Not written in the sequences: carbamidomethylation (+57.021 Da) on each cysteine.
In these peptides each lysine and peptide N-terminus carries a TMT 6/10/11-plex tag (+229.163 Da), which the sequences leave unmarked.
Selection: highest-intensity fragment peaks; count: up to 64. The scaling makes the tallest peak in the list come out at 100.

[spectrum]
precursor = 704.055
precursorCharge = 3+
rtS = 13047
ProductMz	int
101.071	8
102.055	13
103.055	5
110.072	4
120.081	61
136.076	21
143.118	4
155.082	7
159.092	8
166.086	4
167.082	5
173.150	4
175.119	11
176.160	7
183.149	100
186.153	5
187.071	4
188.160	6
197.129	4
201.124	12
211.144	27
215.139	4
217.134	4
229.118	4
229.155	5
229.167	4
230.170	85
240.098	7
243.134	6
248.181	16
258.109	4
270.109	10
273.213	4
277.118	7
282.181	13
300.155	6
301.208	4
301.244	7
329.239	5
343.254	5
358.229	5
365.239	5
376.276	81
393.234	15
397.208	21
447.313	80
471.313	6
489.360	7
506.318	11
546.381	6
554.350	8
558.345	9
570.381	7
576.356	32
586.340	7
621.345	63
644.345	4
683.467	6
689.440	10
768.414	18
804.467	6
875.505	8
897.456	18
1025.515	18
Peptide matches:
  YLDFEQPIADLEAK [99%]
Intensity explained: 80%
Bonds covered: 12 of 13
Peptide ends: one end was not made by the enzyme
Residues the ladder does not order: P7-I8
Ion assignments:
m/z 101.071: Imm-Q
m/z 102.055: Imm-E
m/z 120.081: Imm-F
m/z 136.076: Imm-Y
m/z 183.149: internal PI-CO
m/z 187.071: internal AD
m/z 201.124: internal LD-CO
m/z 211.144: internal PI
m/z 215.139: internal LE-CO
m/z 229.118: internal LD
m/z 230.170: tag ion
m/z 240.098: internal EQ-H2O
m/z 243.134: internal LE
m/z 258.109: internal EQ
m/z 277.118: internal FE
m/z 282.181: internal PIA
m/z 300.155: internal IAD
m/z 365.239: a(1)
m/z 376.276: y(1)
m/z 393.234: b(1)
m/z 397.208: internal PIAD
m/z 447.313: y(2)
m/z 506.318: b(2)
m/z 558.345: y(3)-H2O
m/z 576.356: y(3)
m/z 621.345: b(3)
m/z 689.440: y(4)
m/z 768.414: b(4)
m/z 804.467: y(5)
m/z 875.505: y(6)
m/z 897.456: b(5)
m/z 1025.515: b(6)

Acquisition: Cleavage enzyme: trypsin. How were the spectra acquired? On Q Exactive HF, using HCD.